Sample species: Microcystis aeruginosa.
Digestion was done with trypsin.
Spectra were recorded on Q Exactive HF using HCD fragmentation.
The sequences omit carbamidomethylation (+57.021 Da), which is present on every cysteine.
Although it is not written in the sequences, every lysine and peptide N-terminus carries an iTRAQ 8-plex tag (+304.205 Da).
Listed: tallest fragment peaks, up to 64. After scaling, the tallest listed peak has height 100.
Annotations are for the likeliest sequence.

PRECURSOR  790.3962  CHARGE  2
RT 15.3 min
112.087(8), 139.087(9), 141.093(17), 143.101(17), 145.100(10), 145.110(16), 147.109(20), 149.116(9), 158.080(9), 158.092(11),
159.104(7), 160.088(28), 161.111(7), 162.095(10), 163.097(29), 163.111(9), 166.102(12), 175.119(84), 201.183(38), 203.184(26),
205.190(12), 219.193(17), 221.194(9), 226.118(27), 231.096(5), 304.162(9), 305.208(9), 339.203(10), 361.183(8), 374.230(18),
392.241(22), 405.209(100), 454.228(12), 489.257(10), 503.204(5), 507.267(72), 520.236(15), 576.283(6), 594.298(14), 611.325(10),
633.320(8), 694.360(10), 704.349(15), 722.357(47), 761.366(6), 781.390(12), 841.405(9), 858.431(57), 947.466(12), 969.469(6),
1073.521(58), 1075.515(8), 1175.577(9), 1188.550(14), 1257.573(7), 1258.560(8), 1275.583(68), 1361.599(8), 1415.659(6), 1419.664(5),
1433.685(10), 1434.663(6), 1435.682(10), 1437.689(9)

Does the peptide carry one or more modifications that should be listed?
No, there is none to report.

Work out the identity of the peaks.
y1+ +R: 175.119
y2+ +E: 304.162
y3+ +T: 405.209
y4+ +D: 520.236
y5+ +I: 633.320
y7+ +PQ: 858.431
y9+ +SQ: 1073.521
y10+ +D: 1188.550
b1+ +S: 392.241
b2+ +D: 507.267
b3+ +S: 594.298
b4+ +Q: 722.357
b6+ +PQ: 947.466
b8+ +ID: 1175.577
y1-NH3+: 158.092
y4-NH3+: 503.204
y7-NH3+: 841.405
y8-NH3+: 969.469
b2-H2O+: 489.257
b4-H2O+: 704.349
precursor-H2O++: 781.390
internal QP: 226.118
internal TE: 231.096
internal PQI: 339.203
internal PQID: 454.228
imm R-NH3: 112.087

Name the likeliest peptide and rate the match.
SDSQPQIDTER
Estimated confidence: near certain, 99%
Not ruled out: none found

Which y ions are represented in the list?
y1, y2, y3, y4, y5, y7, y9 and y10.

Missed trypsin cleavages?
There are none.